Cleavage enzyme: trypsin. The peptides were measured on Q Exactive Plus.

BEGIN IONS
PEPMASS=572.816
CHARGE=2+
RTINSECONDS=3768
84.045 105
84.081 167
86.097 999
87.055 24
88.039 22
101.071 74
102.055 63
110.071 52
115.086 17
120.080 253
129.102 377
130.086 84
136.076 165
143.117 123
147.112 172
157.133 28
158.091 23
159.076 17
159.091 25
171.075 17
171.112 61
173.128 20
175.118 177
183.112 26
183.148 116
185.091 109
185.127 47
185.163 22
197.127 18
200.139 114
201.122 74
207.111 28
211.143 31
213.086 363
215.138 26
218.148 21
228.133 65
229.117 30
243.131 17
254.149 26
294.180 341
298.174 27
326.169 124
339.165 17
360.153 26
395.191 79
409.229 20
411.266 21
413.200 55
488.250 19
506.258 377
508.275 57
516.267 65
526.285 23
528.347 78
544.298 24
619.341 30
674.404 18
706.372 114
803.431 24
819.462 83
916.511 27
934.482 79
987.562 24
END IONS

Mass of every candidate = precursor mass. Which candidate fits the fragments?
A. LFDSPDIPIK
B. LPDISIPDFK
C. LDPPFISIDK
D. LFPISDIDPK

Choice B, LPDISIPDFK. Per candidate, the matched b and y ions number 2 for A, 11 for B, 6 for C and 2 for D.

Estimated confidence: 99%
Explained peaks: imm(K-NH3) at 84.081, imm(L/I) at 86.097, imm(D) at 88.039, imm(F) at 120.080, y1-H2O at 129.102, y1-NH3 at 130.086, y1 at 147.112, IS-CO internal at 173.128, IS-H2O internal at 183.112, a2 at 183.148, PD-CO internal at 185.091, IS internal at 201.122, b2 at 211.143, PD internal at 213.086, DI internal at 229.117, y2 at 294.180, a3 at 298.174, b3 at 326.169, PDF internal at 360.153, PDIS internal at 413.200, y4-H2O at 488.250, y4 at 506.258, b5-H2O at 508.275, y9++ at 516.267, b5 at 526.285, y5 at 619.341, y6 at 706.372, y7 at 819.462, y8 at 934.482